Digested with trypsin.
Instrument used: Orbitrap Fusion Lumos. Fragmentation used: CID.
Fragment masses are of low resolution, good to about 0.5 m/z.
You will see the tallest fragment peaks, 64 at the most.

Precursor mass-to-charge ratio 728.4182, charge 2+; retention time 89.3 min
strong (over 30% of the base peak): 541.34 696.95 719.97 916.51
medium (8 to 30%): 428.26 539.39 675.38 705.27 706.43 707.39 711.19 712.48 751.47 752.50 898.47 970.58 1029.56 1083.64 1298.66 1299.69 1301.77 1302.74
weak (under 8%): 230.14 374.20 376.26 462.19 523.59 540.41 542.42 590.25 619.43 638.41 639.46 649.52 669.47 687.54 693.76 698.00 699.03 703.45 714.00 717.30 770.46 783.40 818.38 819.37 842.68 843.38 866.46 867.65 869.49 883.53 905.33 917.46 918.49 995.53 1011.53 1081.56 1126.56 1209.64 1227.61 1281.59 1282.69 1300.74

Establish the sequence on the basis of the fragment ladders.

Converting the precursor at m/z 728.4182 (2+) to neutral mass gives 1454.822 Da.

The y-ion series, read from the C-terminus, with a start of 19.018 (water plus a proton):
y1 376.26: +357.24 = K(+229.16)
y2 539.39: +163.13 = Y
y3 638.41: +99.02 = V
y4 751.47: +113.06 = L/I
y5 866.46: +114.99 = D
The gap from the last y ion to the whole peptide (MH+) is 589.37, which corresponds to a gap, left open

b ladder (N-terminus first), start = proton (1.007):
b2 462.19: +461.18 = a gap consistent with M + T, after taking off the terminal +229.16
b3 590.25: +128.06 = Q
b4 705.27: +115.02 = D
b5 818.38: +113.11 = L/I
Gap between the last b ion and the whole peptide (MH+, less water): 619.44 = a gap, left open

Reading, N- to C-terminus: [461.18]QDLVYK(tmt) (unresolved stretches are given as masses). Any L could be I.

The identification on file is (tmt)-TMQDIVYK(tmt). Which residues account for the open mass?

Gap 461.18 -> (tmt)-TM (461.251)
The peptide's calculated mass is 1454.821 Da.

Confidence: secure, 99%
Labelled peaks: y1 376.26, y2 539.39, y3 638.41, y4 751.47, y5 866.46, b2 462.19, b3 590.25, b4 705.27, b5 818.38